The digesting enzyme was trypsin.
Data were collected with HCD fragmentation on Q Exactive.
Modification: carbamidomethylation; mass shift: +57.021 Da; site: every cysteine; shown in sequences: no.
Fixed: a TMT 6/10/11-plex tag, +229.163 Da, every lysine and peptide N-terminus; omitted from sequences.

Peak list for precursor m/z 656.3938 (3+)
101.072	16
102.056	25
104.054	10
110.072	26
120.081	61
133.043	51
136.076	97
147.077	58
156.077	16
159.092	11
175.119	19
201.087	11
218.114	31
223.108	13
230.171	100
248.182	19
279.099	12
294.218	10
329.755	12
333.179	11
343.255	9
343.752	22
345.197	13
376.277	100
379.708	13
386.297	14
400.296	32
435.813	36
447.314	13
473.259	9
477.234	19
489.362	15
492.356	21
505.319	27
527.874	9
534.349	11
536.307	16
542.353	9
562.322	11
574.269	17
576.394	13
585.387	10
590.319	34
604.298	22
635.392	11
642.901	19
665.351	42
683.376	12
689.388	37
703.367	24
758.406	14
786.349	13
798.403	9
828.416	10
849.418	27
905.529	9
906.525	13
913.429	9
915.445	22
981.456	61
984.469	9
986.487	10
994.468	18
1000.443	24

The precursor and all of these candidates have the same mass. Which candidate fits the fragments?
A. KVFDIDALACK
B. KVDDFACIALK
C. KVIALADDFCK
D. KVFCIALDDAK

KVIALADDFCK, option C. b and y ions with a match: 4 for A, 4 for B, 14 for C and 4 for D.

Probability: 0.99
Ions assigned:
immonium F 120.081
immonium C(cam) 133.043
intact tag 230.171
b1++ 294.218
b2++ 343.752
y1 376.277
b3++ 400.296
b4++ 435.813
b5++ 492.356
b6++ 527.874
y2 536.307
b7++ 585.387
b8++ 642.901
y3 683.376
y4 798.403
y5 913.429
y6 984.469